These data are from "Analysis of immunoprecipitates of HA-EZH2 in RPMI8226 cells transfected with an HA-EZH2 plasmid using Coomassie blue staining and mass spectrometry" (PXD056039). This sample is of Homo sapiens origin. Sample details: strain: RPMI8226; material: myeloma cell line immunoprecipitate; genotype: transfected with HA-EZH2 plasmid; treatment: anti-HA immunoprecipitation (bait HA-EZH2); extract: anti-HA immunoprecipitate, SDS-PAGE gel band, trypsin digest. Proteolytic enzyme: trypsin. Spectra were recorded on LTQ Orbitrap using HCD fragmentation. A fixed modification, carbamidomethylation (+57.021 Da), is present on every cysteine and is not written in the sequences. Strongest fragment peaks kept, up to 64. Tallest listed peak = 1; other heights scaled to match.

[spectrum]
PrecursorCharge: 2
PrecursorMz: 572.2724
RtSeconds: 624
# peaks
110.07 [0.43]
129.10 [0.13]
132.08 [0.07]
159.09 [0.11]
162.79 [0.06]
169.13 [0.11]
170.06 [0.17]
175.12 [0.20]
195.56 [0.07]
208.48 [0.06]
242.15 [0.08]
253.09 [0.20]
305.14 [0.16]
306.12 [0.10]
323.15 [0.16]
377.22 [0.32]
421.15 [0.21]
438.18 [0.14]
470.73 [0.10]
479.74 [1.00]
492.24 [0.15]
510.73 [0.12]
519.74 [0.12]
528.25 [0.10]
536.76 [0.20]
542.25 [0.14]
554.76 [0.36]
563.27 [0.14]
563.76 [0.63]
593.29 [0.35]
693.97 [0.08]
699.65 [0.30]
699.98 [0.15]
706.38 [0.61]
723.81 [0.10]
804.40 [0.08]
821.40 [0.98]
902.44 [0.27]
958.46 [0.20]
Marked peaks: [(479.74, "y8²⁺"), (821.40, "y7"), (563.76, "parent-NH3²⁺"), (706.38, "y6"), (110.07, "imm(H)"), (593.29, "y5"), (377.22, "y3"), (421.15, "b4-NH3"), (958.46, "y8"), (253.09, "int HD"), (536.76, "y9²⁺"), (175.12, "y1"), (305.14, "b3-H2O"), (323.15, "b3"), (492.24, "y4"), (438.18, "b4"), (563.27, "parent-H2O²⁺"), (306.12, "b3-NH3"), (470.73, "y8-H2O²⁺"), (528.25, "y9-NH3²⁺")]
Suggested sequence: ANHDLTDTTR (very high, 99%)
Modifications: none; Elemental formula: C45H74N16O19; Monoisotopic mass: 1142.5316 Da; Matched intensity: 71%; Cleavages seen: 8 of 9; Protein: DISP complex protein LRCH3 (LRCH3, Q96II8); Location: 77-86; Species: Homo sapiens; Observed mass: 1142.530 Da; Cleavage: one end was not made by the enzyme; Residues the ladder does not order: none